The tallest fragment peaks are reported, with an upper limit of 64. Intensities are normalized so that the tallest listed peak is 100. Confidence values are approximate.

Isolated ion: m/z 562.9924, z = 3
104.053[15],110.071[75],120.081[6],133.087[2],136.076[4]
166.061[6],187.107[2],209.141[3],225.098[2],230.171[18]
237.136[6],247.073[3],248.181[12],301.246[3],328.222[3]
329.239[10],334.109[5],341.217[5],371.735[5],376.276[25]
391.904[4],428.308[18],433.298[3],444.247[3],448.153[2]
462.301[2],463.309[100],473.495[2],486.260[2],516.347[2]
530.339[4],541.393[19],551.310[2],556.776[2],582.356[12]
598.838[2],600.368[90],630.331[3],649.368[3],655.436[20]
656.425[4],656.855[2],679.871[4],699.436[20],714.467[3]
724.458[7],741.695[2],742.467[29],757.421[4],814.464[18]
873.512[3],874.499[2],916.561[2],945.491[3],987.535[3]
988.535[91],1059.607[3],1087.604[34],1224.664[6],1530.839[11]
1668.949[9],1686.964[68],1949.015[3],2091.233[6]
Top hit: [TMT6plex]-VVLNSMDVHSK[TMT6plex] 0.99
Theoretical neutral mass: 1685.9540 Da; Precursor mass error: +0.8 ppm; Explained intensity: 85%; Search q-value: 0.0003; Protein match: Tyrosine-protein phosphatase non-receptor type substrate 1 (Ptpns1, Q2M4I8); Location: 216-226; Organism: Mus musculus; Residues whose order the peaks leave open: none
Peak identities: 376.276 y1, 463.309 y2, 600.368 y3, 699.436 y4, 814.464 y5, 630.331 y9 2+, 679.871 y10 2+, 329.239 b1, 428.308 b2, 541.393 b3, 655.436 b4, 742.467 b5, 873.512 b6, 988.535 b7, 1087.604 b8, 1224.664 b9, 582.356 y3-H2O, 341.217 y4-H2O 2+, 724.458 b5-H2O, 301.246 a1, 1059.607 a8, 1686.964 precursor, 209.141 VH-CO internal, 225.098 HS internal, 237.136 VH internal, 247.073 MD internal, 334.109 SMD internal, 448.153 NSMD internal, 104.053 immonium M, 110.071 immonium H, 230.171 whole tag

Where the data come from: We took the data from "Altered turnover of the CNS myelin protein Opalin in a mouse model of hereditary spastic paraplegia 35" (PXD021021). Species of origin: Mus musculus. Sample conditions: material: brain myelin; mixed conditions: wild type and FA2H knockout at 6, 13 and 17 months. Proteolysis was carried out with trypsin. MS used: LTQ Orbitrap Velos. Processing: isotope clusters collapsed and converted to charge 1; other peaks left as measured.